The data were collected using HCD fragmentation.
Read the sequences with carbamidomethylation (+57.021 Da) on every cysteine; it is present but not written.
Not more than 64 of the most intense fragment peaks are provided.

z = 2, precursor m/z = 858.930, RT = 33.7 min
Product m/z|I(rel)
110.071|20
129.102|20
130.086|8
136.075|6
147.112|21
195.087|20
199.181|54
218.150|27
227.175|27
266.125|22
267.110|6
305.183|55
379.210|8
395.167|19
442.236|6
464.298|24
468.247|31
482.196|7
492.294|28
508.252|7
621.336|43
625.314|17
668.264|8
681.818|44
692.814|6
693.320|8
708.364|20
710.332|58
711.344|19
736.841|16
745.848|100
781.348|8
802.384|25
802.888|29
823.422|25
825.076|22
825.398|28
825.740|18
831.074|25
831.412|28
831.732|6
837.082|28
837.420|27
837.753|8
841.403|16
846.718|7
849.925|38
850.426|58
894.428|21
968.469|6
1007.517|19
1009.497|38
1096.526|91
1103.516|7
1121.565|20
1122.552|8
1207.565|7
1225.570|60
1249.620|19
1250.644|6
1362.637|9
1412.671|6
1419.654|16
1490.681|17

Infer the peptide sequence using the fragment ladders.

Neutral mass 1715.845 Da (precursor m/z 858.930, 2+).

y series, read from the C-terminus, starting from water plus a proton (19.018):
y1 147.112: +128.094 = K
y2 218.150: +71.038 = A
y3 305.183: +87.033 = S
y4 468.247: +163.064 = Y
y(n) 823.422: +355.175 = unidentified residues
y(n) 1009.497: +186.075 = a gap that may be W, or A + D, or E + G (this step gives no order)
y(n) 1096.526: +87.029 = S
y(n) 1225.570: +129.044 = E
y(n) 1362.637: +137.067 = H
y(n) 1419.654: +57.017 = G
y(n) 1490.681: +71.027 = A
From the final y ion to the full peptide (MH+): 226.17 = a gap consistent with L/I + L/I

The b series is read from the N-terminus and starts from a proton (1.007):
b2 227.175: +226.168 = a gap consistent with L/I + L/I
b(n) 492.294: +265.119 = a gap that may be H + Q (this step gives no order)
b(n) 621.336: +129.042 = E
b(n) 708.364: +87.028 = S
b(n) 894.428: +186.064 = a gap that may be W, or A + D, or E + G (this step gives no order)
b(n) 1007.517: +113.089 = L/I
b(n) 1121.565: +114.048 = N
b(n) 1249.620: +128.055 = Q
b(n) 1412.671: +163.051 = Y
Going from the last b ion to the whole peptide (MH+ minus water): 286.17 = unidentified residues

Combined: [gap 226.168]AGHES[gap 186.064]LNQYSAK. These steps give only the mass of each gap. L stands for leucine or isoleucine, which have the same mass.

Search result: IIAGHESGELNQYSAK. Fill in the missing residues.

226.168: II, 226.168 by calculation
186.064: GE, 186.064 by calculation
Calculated mass 1715.848 Da; observed 1715.845 Da.

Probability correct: 0.99
Identified fragments: 110.07 Imm-H, 129.10 y1-H2O, 130.09 y1-NH3, 136.08 Imm-Y, 147.11 y1, 195.09 GH internal, 199.18 a2, 218.15 y2, 227.18 b2, 266.13 AGH internal, 267.11 HE internal, 305.18 y3, 379.21 IAGH internal, 395.17 AGHE internal, 464.30 a5, 468.25 y4, 492.29 b5, 621.34 b6, 625.31 b12++, 681.82 y12++, 693.32 y6-NH3, 708.36 b7, 710.33 y13++, 736.84 y14-H2O++, 745.85 y14++, 802.38 y15++, 802.89 y15++ isotope, 823.42 y7, 849.93 precursor-H2O++, 850.43 precursor-NH3++, 894.43 b9, 1007.52 b10, 1009.50 y9, 1096.53 y10, 1121.57 b11, 1207.57 y11-H2O, 1225.57 y11, 1249.62 b12, 1362.64 y12, 1412.67 b13, 1419.65 y13, 1490.68 y14